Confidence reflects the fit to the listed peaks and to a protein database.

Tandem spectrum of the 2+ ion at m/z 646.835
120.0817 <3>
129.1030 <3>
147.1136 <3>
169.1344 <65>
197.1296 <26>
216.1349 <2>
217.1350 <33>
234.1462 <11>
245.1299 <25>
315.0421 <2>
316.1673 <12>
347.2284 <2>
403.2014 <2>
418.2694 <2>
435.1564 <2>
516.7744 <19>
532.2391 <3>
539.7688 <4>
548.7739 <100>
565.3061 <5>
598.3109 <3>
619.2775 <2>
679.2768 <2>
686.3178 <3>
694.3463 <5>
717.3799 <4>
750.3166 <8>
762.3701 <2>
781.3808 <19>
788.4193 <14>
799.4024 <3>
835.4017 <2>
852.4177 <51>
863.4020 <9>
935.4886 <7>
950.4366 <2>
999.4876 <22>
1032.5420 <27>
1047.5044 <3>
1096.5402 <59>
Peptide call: PVPFASEM[Oxidation]AISK (high)
Modifications: oxidation on M8 | Chemical formula: C58H93N13O18S | Theoretical neutral mass: 1291.6482 Da | Backbone bonds with an ion: 11 of 11 | Organism: Homo sapiens | Neutral mass: 1291.655 Da | Residues whose order the peaks leave open: none
Annotation:
y1	147.1136
y2	234.1462
y3	347.2284
y4	418.2694
y5	565.3061
y6	694.3463
y7	781.3808
y8	852.4177
y9	999.4876
y10	1096.5402
y10++	548.7739
y11++	598.3109
b2	197.1296
y1-H2O	129.1030
y2-H2O	216.1349
y7-CH4SO	717.3799
y8-CH4SO	788.4193
y9-CH4SO	935.4886
y10-CH4SO	1032.5420
y10-CH4SO++	516.7744
y10-H2O++	539.7688
a2	169.1344
int(PF-CO)	217.1350
int(PF)	245.1299
int(PFA)	316.1673
int(PFAS)	403.2014
int(ASEM[Oxidation])	435.1564
int(PFASE)	532.2391
int(PFASEM[Oxidation])	679.2768
F immonium	120.0817

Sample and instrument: The sample is from Homo sapiens. The protease here was trypsin. Fragmentation = HCD.